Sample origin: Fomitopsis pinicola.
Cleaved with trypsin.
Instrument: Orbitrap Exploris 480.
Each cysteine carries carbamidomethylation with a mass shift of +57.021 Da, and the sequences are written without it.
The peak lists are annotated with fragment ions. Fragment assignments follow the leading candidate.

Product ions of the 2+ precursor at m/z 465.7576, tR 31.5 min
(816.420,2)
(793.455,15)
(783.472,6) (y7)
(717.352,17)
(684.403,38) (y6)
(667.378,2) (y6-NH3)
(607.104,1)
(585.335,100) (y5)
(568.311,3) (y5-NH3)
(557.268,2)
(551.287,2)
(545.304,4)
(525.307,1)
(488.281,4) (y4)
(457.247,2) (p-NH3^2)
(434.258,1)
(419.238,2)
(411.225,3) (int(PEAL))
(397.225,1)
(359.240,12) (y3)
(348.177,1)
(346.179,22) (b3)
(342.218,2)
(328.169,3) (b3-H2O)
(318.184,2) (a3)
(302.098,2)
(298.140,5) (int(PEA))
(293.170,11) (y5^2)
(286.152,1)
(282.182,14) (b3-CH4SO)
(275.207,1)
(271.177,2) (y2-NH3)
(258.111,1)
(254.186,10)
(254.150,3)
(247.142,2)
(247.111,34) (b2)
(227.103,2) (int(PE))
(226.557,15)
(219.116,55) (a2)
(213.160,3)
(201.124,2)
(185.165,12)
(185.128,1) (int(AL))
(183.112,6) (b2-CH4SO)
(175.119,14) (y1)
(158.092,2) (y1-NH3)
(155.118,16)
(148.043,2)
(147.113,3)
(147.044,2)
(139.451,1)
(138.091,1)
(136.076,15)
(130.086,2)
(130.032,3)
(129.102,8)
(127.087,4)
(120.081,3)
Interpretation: M[+15.9949]VVPEALR
Est. probability: 99%
Formula: C40H71N11O12S
Precursor mass error: +0.2 ppm
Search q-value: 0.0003
Precursor neutral mass: 929.501 Da
Residues the ladder does not order: A6-L7